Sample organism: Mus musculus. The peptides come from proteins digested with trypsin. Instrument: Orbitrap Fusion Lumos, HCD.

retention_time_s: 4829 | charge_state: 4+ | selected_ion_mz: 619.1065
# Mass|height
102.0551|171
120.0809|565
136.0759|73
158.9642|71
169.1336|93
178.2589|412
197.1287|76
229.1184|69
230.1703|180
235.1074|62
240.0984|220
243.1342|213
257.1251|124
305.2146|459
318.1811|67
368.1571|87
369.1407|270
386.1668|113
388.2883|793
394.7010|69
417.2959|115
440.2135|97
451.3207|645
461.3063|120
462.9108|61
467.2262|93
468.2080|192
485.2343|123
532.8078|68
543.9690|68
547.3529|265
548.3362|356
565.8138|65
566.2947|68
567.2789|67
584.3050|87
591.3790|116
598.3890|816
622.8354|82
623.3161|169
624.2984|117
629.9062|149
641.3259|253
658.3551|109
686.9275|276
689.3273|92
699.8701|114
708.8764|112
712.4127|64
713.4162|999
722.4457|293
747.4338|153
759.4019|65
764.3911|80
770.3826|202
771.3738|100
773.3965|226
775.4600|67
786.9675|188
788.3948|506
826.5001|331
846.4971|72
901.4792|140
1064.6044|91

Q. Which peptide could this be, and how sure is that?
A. QQEVVGFLEANK(tmtpro)IDFK(tmtpro)
Match probability: 99%

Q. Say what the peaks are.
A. 451.3207 [y1], 598.3890 [y2], 713.4162 [y3], 826.5001 [y4], 629.9062 [y5 2+], 686.9275 [y6 2+], 722.4457 [y7 2+], 786.9675 [y8 2+], 257.1251 [b2], 386.1668 [b3], 485.2343 [b4], 584.3050 [b5], 641.3259 [b6], 788.3948 [b7], 901.4792 [b8], 240.0984 [b2-NH3], 368.1571 [b3-H2O], 369.1407 [b3-NH3], 467.2262 [b4-H2O], 468.2080 [b4-NH3], 566.2947 [b5-H2O], 567.2789 [b5-NH3], 623.3161 [b6-H2O], 624.2984 [b6-NH3], 770.3826 [b7-H2O], 771.3738 [b7-NH3], 229.1184 [int. EV], 243.1342 [int. LE], 318.1811 [int. GFL], 547.3529 [int. NK(tmtpro)], 747.4338 [int. EANK(tmtpro)], 775.4600 [int. NK(tmtpro)ID], 102.0551 [Imm-E], 120.0809 [Imm-F], 305.2146 [whole tag]

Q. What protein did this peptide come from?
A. SH3 domain-binding glutamic acid-rich protein (Sh3bgr, Q9WUZ7), residues 20 to 35.

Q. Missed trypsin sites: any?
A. 1 altogether: after K12.

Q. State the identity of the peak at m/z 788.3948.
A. What appears at m/z 788.3948 is b7, namely the first 7 residues (QQEVVGF), charge 1+.